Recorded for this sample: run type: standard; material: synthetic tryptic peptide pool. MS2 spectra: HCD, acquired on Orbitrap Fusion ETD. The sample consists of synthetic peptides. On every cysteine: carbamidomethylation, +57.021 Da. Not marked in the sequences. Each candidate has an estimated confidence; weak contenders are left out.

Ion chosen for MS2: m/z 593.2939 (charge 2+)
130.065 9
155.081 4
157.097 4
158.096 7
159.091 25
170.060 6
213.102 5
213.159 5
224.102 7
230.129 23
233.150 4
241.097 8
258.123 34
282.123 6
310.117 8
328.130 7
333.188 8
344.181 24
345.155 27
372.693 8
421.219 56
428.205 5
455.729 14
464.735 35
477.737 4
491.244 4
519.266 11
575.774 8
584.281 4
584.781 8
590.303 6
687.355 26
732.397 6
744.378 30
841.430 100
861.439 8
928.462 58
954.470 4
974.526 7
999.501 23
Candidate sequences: {"WASPGPAWASR": 0.99}
PTMs: none
Formula: C55H76N16O14
Calculated mass: 1184.5727 Da
Mass error: +0.5 ppm
Share of listed intensity explained: 81%
Stretches of unproven order: A9-R11
Fragment ions: 333.188 -> y3, 519.266 -> y4, 590.303 -> y5, 687.355 -> y6, 344.181 -> y6(2+), 744.378 -> y7, 372.693 -> y7(2+), 841.430 -> y8, 421.219 -> y8(2+), 928.462 -> y9, 464.735 -> y9(2+), 999.501 -> y10, 258.123 -> b2, 345.155 -> b3, 455.729 -> y9-H2O(2+), 491.244 -> y10-H2O(2+), 230.129 -> a2, 584.781 -> parent-NH3(2+), 155.081 -> int. PG, 159.091 -> imm. W